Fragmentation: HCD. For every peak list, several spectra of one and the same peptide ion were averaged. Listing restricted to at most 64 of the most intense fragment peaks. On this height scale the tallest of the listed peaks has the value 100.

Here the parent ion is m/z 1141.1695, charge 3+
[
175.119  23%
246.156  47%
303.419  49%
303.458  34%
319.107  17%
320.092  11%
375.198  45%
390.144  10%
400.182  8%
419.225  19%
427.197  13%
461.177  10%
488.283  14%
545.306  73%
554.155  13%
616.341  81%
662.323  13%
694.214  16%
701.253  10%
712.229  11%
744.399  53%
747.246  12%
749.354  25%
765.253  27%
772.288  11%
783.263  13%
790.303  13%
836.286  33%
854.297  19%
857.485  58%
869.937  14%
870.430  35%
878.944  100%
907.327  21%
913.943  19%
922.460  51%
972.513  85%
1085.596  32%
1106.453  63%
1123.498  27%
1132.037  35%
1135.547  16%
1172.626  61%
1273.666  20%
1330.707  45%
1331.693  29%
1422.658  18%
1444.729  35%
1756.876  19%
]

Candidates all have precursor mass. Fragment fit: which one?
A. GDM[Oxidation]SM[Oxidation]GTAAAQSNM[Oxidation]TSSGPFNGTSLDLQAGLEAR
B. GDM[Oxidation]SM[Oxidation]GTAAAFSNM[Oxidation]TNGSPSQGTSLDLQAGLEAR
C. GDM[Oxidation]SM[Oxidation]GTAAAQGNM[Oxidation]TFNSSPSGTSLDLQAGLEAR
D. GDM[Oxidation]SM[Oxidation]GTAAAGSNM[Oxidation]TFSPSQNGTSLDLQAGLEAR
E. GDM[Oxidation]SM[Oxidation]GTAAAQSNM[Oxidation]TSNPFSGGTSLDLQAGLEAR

The answer is D. Tally of matched b and y ions: 19 for A, 19 for B, 18 for C, 22 for D and 18 for E.

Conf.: 99%
Ion assignments: 175.119 y1 | 246.156 y2 | 320.092 b3 | 375.198 y3 | 400.182 internal-SPSQ | 427.197 internal-PSQN | 488.283 y4 | 545.306 y5 | 554.155 b5 | 616.341 y6 | 694.214 b7-H2O | 712.229 b7 | 744.399 y7 | 765.253 b8-H2O | 783.263 b8 | 790.303 b9-CH4SO | 836.286 b9-H2O | 854.297 b9 | 857.485 y8 | 869.937 y17-H2O++ | 870.430 y17-NH3++ | 878.944 y17++ | 907.327 b10-H2O | 913.943 y18-NH3++ | 922.460 y18++ | 972.513 y9 | 1085.596 y10 | 1172.626 y11 | 1273.666 y12 | 1330.707 y13 | 1331.693 y13 M+1 | 1444.729 y14 | 1756.876 y17